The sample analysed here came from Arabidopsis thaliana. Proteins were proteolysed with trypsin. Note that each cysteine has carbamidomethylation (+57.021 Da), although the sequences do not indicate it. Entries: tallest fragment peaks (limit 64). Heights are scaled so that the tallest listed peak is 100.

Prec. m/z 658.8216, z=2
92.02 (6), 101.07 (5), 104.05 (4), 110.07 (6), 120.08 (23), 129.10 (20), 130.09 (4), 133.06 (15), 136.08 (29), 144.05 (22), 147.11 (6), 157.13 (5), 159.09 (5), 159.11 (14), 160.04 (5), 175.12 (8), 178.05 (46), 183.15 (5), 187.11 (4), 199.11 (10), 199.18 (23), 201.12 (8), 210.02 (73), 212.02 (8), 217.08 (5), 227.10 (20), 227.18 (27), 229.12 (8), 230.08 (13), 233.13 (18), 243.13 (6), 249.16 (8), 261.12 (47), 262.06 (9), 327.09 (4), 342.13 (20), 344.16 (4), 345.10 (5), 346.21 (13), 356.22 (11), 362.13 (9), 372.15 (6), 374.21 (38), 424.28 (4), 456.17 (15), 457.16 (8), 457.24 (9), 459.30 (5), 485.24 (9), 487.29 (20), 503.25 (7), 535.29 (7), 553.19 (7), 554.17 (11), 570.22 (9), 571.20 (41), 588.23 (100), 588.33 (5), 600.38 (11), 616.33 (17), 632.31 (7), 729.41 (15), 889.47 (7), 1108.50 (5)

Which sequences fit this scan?
#1 LLEPYIPEDNN 0.99

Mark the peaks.
y1 = 133.06, immonium Y = 136.08, a2 = 199.18, b2 = 227.18, y2-NH3 = 230.08, internal PED = 342.13, y3-NH3 = 345.10, b3 = 356.22, y3 = 362.13, internal PYI = 374.21, internal PEDN = 456.17, internal LEPY = 503.25, y5-H2O = 570.22, y5-NH3 = 571.20, y5 = 588.23, b5 = 616.33, b6 = 729.41

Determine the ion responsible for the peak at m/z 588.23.
The peak at m/z 588.23 comes from y5, that is, the last 5 residues (PEDNN), charge 1+.

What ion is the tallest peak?
m/z 588.23 is due to y5, that is, the last 5 residues (PEDNN), charge 1+.